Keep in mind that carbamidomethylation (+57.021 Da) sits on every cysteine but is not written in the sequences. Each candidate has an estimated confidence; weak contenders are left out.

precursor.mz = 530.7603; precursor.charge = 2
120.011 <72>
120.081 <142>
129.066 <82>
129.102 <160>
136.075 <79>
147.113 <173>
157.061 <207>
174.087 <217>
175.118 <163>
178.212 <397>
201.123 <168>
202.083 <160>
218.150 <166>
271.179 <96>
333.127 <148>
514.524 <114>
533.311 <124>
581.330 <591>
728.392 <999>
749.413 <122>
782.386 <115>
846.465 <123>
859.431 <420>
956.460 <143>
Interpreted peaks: 120.081: imm(F) | 129.102: y1-18 | 136.075: imm(Y) | 147.113: y1 | 174.087: a2 | 201.123: y2-17 | 202.083: b2 | 218.150: y2 | 333.127: b3 | 581.330: y5 | 728.392: y6 | 859.431: y7
ID: NSMFYSLAK
Confidence in the match: 0.99
Next best: none close
Modifications: none; Molecular formula: C48H73N11O14S; Precursor error: +0.1 ppm; Bond coverage: 5 of 8

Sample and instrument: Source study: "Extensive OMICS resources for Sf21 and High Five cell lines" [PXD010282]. The study's record names Spodoptera frugiperda and Trichoplusia ni. Conditions of this sample: strain: High Five; material: cells; extract: tryptic peptides, high pH reversed-phase prefractionated; method: MaxQuant Andromeda peak list, HCD FTMS. Protein digestion was performed with trypsin. Processing: isotope clusters collapsed and converted to charge 1; other peaks left as measured.